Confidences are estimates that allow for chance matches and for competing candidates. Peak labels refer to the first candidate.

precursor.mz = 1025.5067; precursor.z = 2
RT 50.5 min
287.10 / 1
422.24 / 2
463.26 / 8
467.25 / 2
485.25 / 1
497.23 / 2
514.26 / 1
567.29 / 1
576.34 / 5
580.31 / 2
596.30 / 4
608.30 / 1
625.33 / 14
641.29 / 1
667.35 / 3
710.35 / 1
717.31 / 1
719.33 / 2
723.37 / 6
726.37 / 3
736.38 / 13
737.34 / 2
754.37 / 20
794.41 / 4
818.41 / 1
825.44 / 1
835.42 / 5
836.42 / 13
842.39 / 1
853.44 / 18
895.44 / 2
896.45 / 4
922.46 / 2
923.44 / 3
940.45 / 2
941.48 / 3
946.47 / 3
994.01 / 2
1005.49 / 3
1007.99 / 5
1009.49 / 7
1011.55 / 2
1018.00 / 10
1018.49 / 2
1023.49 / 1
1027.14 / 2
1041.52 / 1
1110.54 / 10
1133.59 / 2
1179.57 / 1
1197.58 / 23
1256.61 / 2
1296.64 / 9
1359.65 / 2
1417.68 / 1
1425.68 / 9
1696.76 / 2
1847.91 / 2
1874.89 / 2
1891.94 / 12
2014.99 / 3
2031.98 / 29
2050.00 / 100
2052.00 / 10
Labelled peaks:
y5: 576.34
y6: 723.37
y7: 794.41
y8: 895.44
y9: 1009.49
y10: 1110.54
y11: 1197.58
y12: 1296.64
y13: 1425.68
y17: 1891.94
y17^2: 946.47
b5: 497.23
b6: 625.33
b7: 754.37
b8: 853.44
b10: 1041.52
b12: 1256.61
y11-H2O: 1179.57
y17-NH3: 1874.89
b6-NH3: 608.30
b7-NH3: 737.34
b8-H2O: 835.42
b8-NH3: 836.42
b9-H2O: 922.46
b9-NH3: 923.44
b10-H2O: 1023.49
prec: 2050.00
Assignment: SAE[Dehydrated]LNKEVSTNTAM[Oxidation]IQTSK
Match probability: 65%
Close rivals: S[Dehydrated]AELNKEVSTNTAM[Oxidation]IQTSK (prob. 5%); something else (prob. 30%)
The fragments leave the site open.
Precursor neutral mass: 2048.999 Da

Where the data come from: The sample was sourced from Homo sapiens. Recorded for this sample: material: esophageal biopsy. Proteolysis was carried out with trypsin. Instrument: timsTOF Pro 2.